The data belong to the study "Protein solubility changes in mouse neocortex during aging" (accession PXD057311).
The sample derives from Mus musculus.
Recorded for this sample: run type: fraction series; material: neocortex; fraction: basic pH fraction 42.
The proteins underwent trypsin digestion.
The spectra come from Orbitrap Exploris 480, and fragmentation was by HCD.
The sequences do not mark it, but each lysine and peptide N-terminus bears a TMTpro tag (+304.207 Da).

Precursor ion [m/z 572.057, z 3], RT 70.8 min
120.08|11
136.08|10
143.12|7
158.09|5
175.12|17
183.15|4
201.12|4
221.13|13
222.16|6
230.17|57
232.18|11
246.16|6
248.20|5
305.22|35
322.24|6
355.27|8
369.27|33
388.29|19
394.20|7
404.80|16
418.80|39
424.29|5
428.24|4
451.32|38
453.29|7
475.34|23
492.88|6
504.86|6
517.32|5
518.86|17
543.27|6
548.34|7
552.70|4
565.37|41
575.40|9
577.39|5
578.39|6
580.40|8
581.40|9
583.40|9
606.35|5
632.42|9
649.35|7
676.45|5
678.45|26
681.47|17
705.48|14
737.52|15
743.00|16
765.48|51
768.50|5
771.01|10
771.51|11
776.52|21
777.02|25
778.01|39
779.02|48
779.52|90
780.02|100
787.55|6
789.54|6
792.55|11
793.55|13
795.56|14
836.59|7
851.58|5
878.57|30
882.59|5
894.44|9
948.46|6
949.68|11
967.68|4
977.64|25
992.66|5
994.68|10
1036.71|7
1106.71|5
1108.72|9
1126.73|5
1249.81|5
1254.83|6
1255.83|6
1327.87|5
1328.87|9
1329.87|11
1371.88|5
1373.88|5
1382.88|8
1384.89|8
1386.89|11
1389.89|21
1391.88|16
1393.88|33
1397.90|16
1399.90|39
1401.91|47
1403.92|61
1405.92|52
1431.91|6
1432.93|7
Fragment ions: 451.32 = y1; 565.37 = y2; 678.45 = y3; 765.48 = y4; 878.57 = y5; 977.64 = y6; 737.52 = b1; 369.27 = b1^2; 836.59 = b2; 418.80 = b2^2; 949.68 = b3; 475.34 = b3^2; 1036.71 = b4; 518.86 = b4^2; 575.40 = b5^2; 632.42 = b6^2; 548.34 = y2-NH3; 305.22 = cleaved tag
Hits: {"KVISLNK": 0.99}
Modifications: only the fixed ones
Explained intensity: 26%
Bonds covered: 6 of 6